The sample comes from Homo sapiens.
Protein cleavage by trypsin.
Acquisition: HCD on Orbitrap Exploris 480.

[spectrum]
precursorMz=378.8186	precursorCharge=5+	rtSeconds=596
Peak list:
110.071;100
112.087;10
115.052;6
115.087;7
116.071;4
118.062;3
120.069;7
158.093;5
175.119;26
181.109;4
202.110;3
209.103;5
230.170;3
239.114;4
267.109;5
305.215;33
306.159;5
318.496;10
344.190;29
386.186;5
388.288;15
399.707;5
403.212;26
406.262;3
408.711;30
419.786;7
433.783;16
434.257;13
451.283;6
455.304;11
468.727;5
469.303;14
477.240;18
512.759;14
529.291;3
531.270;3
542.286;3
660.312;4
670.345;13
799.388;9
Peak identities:
- 175.119: y1 +R
- 306.159: y2 +M
- 403.212: y3 +P
- 202.110: y3++
- 344.190: y6++ +GAR
- 408.711: y7++ +E
- 477.240: y8++ +H
- 318.496: y8+++
- 512.759: y9++ +A
- 434.257: b1 +[TMTpro]-E
- 433.783: b2++ +K[TMTpro]
- 469.303: b3++ +A
- 158.093: y1-NH3
- 386.186: y3-NH3
- 542.286: y4-NH3
- 670.345: y6-NH3
- 799.388: y7-NH3
- 399.707: y7-H2O++
- 468.727: y8-NH3++
- 406.262: a1
- 181.109: int AH-CO
- 209.103: int AH
- 239.114: int HE-CO
- 267.109: int HE
- 110.071: imm(H)
- 112.087: imm(R-NH3)
- 305.215: intact tag
Peptide matches:
1. [TMTpro]-EK[TMTpro]AHEGARPMR	99%
Mods: a TMTpro tag on the N-terminus and a TMTpro tag on K2; Calculated mass: 1889.0551 Da; Precursor mass error: +0.8 ppm; Cleavages seen: 8 of 10; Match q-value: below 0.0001; Measured neutral mass: 1889.057 Da